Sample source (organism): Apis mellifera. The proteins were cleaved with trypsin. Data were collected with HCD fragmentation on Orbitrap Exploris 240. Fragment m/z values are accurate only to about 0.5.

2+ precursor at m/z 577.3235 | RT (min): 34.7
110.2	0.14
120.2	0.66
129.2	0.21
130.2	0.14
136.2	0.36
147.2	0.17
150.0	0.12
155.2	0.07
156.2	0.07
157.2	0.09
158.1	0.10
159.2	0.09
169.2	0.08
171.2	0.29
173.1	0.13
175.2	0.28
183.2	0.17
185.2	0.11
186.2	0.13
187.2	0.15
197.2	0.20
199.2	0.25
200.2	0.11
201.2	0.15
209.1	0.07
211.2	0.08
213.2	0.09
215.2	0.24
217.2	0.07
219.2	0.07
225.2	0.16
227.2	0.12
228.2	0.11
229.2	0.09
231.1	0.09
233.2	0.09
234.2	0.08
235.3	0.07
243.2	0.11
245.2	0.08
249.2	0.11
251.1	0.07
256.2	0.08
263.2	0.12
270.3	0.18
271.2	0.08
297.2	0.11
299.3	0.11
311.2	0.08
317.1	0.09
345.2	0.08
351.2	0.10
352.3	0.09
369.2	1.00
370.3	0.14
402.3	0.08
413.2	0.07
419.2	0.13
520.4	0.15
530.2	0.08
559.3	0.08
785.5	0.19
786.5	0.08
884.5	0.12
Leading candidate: IGVVGMLDPPR
Confidence: very strong
Next best: none in contention
Elemental formula: C51H88N14O14S | Backbone bonds with an ion: 4 of 10 | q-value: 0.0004 | From protein: Calcium-transporting ATPase (410371, A0A7M7GXB9) | Location: 594-604 | Peptide ends: one end was not made by the enzyme | Stretches of unproven order: I1-G2, V4-M6, L7-P10
Peak annotations:
mz,ion
369.2,y3 or b4
171.2,b2
175.2,y1
785.5,b8 or y7
270.3,b3
884.5,y8
299.3,y5++
351.2,b4-H2O or y3-H2O
158.1,y1-NH3
157.2,y1-H2O